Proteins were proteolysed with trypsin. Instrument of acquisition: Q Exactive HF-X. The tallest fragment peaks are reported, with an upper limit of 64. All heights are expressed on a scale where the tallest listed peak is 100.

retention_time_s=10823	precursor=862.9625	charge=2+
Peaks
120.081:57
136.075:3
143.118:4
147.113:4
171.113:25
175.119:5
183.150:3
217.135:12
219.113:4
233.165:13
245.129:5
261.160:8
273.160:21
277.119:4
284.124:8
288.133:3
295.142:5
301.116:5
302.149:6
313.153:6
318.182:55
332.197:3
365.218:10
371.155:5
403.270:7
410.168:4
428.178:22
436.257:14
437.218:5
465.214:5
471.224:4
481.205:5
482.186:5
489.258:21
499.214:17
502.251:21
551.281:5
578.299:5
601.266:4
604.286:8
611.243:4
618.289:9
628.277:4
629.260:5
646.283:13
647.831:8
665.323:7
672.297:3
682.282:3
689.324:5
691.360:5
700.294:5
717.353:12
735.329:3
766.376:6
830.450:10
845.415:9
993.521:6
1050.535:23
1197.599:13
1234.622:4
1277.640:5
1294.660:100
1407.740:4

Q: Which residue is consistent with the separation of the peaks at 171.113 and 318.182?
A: The distance between the peaks is 147.069, which fits the residue mass of phenylalanine (F), 147.068.

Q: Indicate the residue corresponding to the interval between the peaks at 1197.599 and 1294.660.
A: Observed 97.061, residue mass 97.053, matched to proline (P).

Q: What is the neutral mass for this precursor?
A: 1723.910 Da, the result of (m/z minus 1.00728) times 2.

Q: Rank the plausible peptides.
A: VAFLPFGYLIDQWR, 99%

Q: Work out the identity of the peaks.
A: {"y1": 175.119, "y3": 489.258, "y4": 604.286, "y6": 830.450, "y7": 993.521, "y8": 1050.535, "y9": 1197.599, "y10": 1294.660, "y10^2": 647.831, "y11": 1407.740, "b2": 171.113, "b3": 318.182, "y10-NH3": 1277.640, "a2": 143.118, "int PF-CO": 217.135, "int AF": 219.113, "int FL-CO": 233.165, "int PF": 245.129, "int FL": 261.160, "int PFG": 302.149, "int AFL": 332.197, "int PFGY": 465.214, "int PFGYL": 578.299, "immonium F": 120.081, "immonium Y": 136.075}